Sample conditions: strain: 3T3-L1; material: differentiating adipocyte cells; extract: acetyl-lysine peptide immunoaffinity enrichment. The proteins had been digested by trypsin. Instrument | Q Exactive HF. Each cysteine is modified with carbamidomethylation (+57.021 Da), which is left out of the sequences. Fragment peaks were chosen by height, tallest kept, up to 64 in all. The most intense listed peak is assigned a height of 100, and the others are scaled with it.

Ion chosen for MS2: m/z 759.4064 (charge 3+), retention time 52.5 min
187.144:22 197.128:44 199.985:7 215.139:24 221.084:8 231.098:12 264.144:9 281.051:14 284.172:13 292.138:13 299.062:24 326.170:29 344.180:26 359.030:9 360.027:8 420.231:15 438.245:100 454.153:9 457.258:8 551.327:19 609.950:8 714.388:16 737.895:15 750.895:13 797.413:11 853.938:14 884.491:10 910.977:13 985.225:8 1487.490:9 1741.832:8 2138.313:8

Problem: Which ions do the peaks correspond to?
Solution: 284.172 [y2 +HK], 438.245 [y4 +PG], 551.327 [y5 +L], 714.388 [y6 +Y], 884.491 [y7 +K(ac)], 853.938 [y14²⁺], 215.139 [b2 +LT], 344.180 [b3 +E], 457.258 [b4 +I], 420.231 [y4-H2O], 197.128 [b2-H2O], 326.170 [b3-H2O], 910.977 [b15-H2O²⁺], 187.144 [a2], 231.098 [int. TE], 292.138 [int. PGH]

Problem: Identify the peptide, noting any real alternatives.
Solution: LTEIINTQHENVK(ac)YLPGHK, 99%

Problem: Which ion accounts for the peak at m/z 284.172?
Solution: It is y2 at m/z 284.172: the last 2 residues (HK), charge 1+.

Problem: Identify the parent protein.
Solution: Glycerol-3-phosphate dehydrogenase [NAD(+)], cytoplasmic (Gpd1, P13707), residues 50 to 68.